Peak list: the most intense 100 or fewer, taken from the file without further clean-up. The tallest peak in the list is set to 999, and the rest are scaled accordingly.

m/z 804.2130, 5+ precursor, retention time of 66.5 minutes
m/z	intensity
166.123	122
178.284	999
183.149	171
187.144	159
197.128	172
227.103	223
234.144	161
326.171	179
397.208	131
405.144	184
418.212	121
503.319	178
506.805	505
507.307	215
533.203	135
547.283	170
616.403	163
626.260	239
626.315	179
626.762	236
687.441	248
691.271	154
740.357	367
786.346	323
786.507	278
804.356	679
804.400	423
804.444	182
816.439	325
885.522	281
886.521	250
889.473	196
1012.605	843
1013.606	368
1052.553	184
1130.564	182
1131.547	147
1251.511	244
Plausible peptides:
#1 LTAGEM[+15.9949]QGGC[+57.0215]FTISSIGGLGTTHFAPIVNAPEVAILGVSK, low
Neutral mass: 4016.029 Da
Ion assignments:
a2+	187.144
b2-H2O+	197.128
PE internal	227.103
y2+	234.144
PEV internal	326.171
APEV internal	397.208
EM[+15.9949]Q internal	405.144
y5+	503.319
y10++	506.805
y10++ 13C	507.307
y6+	616.403
y7+	687.441
b8-CH4SO+	740.357
b8-H2O+	786.346
y8+	786.507
y10+	1012.605
y10+ 13C	1013.606
b12-H2O+	1251.511

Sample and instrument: The sample was obtained from Escherichia coli. The peptides come from proteins digested with trypsin. Mass spectrometer used: Orbitrap Fusion Lumos.